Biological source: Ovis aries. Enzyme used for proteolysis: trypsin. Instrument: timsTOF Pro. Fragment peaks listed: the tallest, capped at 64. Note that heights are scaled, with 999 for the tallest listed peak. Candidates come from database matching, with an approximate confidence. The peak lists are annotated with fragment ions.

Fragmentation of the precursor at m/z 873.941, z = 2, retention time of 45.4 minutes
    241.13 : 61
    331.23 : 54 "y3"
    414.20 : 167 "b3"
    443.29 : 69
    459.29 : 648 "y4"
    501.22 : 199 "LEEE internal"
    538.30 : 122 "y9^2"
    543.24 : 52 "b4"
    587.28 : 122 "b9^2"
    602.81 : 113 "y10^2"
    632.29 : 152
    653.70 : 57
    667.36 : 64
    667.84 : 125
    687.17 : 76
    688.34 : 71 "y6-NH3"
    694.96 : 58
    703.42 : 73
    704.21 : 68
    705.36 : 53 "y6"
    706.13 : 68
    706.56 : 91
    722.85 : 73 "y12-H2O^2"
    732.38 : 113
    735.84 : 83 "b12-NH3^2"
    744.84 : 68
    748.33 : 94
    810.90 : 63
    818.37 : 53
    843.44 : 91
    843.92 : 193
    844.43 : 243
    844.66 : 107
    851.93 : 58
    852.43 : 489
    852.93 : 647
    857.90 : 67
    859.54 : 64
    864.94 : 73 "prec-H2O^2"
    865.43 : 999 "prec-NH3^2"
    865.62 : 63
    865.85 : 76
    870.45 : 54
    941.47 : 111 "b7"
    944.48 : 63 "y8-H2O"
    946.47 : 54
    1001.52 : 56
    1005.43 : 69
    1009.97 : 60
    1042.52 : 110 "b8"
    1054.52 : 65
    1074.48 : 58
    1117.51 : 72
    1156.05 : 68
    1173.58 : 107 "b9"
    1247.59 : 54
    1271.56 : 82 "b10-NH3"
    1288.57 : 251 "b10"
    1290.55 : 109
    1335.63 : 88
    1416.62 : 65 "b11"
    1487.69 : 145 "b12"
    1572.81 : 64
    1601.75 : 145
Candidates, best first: {"(carb)-QLEEELRTMDQALK": "highly likely, 90%"}
Elemental formula: C72H123N21O27S; Backbone bonds with an ion: 9 of 13; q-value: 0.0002; Measured neutral mass: 1745.867 Da